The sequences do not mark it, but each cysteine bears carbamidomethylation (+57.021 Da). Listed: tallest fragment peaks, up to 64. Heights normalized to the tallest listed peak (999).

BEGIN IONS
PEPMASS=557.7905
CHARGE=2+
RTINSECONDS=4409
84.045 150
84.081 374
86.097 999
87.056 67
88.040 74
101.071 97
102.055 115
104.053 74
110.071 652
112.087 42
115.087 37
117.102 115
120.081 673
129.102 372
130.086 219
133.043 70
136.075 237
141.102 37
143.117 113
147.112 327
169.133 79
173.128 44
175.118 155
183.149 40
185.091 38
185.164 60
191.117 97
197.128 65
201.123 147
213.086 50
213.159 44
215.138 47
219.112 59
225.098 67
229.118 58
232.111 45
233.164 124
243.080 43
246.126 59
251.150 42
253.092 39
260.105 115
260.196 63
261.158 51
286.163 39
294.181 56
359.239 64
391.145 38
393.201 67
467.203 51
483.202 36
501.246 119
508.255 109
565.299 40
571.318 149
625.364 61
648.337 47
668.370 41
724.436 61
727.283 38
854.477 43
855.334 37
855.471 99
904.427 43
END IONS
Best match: VCMVHDILK - secure
Elemental formula: C48H83N13O13S2
Calculated mass: 1113.5675 Da
Precursor mass error: -0.9 ppm
Bond coverage: 6 of 8
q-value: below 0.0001
Protein match: Bifunctional purine biosynthesis protein ATIC (ATIC, A0A671X2J0)
Protein positions: 295-303
Protein's organism: Sparus aurata
Neutral mass: 1113.566 Da
Matched peaks: imm(K-NH3) (84.081) | imm(L/I) (86.097) | imm(D) (88.040) | imm(M) (104.053) | imm(H) (110.071) | y1-H2O (129.102) | y1-NH3 (130.086) | imm(C(cam)) (133.043) | y1 (147.112) | a2 (232.111) | b2 (260.105) | y2 (260.196) | b3 (391.145) | int(MVHD) (483.202) | y8 2+ (508.255) | y5 (625.364) | y6 (724.436) | y7 (855.471)

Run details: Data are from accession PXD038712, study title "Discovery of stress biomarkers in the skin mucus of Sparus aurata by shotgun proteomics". Derived from Sparus aurata. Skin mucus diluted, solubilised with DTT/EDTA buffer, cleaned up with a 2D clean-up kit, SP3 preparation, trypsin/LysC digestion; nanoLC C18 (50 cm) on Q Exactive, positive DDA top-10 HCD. Sample conditions: material: skin mucus; treatment: hypoxia. Proteins were subjected to digestion with trypsin. Note that the instrument was Q Exactive.